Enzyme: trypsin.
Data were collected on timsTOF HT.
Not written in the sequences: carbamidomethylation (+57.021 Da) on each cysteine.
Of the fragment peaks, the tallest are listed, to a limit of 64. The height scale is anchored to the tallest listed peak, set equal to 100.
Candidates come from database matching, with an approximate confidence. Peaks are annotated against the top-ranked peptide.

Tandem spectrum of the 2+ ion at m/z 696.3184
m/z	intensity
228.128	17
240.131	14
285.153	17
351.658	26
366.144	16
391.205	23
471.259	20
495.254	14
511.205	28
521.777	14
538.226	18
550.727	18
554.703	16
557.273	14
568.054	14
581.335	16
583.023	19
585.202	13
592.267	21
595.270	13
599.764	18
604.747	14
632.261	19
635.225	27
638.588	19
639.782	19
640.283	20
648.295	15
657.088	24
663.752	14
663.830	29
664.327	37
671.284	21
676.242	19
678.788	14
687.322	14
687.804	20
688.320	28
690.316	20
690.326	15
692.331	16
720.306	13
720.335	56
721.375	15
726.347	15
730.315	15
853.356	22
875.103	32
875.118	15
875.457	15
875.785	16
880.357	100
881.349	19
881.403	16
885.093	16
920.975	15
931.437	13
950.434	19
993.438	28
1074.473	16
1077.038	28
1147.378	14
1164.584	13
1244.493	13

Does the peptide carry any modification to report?
No.

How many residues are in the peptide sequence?
Its length is 12 residues.

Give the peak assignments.
- b(3), 285.153
- y(6)-H2O++, 351.658
- b(5)-NH3, 495.254
- y(5), 592.267
- y(11)++, 639.782
- y(11)++ 13C, 640.283
- precursor-H2O++, 687.322
- precursor-NH3++, 687.804
- y(6), 720.335
- y(7), 880.357
- y(8), 993.438

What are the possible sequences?
LNGNLCQDSNTR
P(correct): 99%